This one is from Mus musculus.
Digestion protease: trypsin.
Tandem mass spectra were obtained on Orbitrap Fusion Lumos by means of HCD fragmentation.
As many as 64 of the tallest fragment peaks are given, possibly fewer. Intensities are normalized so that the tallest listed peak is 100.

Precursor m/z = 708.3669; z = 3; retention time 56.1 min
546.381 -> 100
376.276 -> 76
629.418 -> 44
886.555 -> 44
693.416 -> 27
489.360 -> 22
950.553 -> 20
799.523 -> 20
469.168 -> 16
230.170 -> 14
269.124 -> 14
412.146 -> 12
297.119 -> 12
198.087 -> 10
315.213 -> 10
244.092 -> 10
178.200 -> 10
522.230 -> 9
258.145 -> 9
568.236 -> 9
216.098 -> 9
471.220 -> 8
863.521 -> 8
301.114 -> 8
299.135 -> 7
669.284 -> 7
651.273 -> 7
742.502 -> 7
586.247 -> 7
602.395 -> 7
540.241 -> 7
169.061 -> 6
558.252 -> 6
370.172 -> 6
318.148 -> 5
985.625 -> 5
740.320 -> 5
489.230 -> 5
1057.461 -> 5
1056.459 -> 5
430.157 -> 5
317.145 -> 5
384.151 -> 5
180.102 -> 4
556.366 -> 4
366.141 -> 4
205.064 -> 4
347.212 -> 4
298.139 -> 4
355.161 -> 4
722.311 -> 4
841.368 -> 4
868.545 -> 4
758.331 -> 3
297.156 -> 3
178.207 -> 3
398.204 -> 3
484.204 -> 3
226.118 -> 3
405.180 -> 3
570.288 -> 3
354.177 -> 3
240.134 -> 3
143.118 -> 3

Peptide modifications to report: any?
Yes. To report: oxidation on M17 and a TMT 6/10/11-plex tag on K20.

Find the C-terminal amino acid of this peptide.
It is lysine (K).

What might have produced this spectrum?
1) EGGADGVTATNTVSGLM(ox)GLK(tmt), near certain, 99%

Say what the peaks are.
546.381 = y3, 376.276 = y1, 629.418 = y4-CH4SO, 886.555 = y7-CH4SO, 693.416 = y4, 489.360 = y2, 950.553 = y7, 799.523 = y6-CH4SO, 469.168 = b6-H2O, 230.170 = tag ion, 412.146 = b5-H2O, 297.119 = b4-H2O, 315.213 = y4-CH4SO²⁺, 244.092 = b3, 258.145 = GVT internal, 568.236 = b7-H2O, 216.098 = a3, 863.521 = y6, 301.114 = GGAD internal, 299.135 = TNT-H2O internal, 669.284 = b8-H2O, 742.502 = y5-CH4SO, 586.247 = b7, 169.061 = b2-H2O, 558.252 = a7, 318.148 = GLM(ox) internal, 985.625 = y8-CH4SO, 740.320 = b9-H2O, 1057.461 = b12-H2O iso1, 1056.459 = b12-H2O, 430.157 = b5, 317.145 = TNT internal, 205.064 = M(ox)G internal, 347.212 = y4²⁺, 841.368 = b10-H2O, 758.331 = b9, 405.180 = SGLM(ox) internal, 240.134 = GVT-H2O internal

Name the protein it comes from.
Dihydropyrimidine dehydrogenase [NADP(+)] (Dpyd, Q8CHR6), residues 726 to 745.

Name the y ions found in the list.
y1, y2, y3, y4, y6 and y7.

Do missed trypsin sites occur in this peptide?
Missed cleavages: none.

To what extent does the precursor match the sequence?
The calculated value is m/z 708.3666, and the resulting error is +0.5 ppm.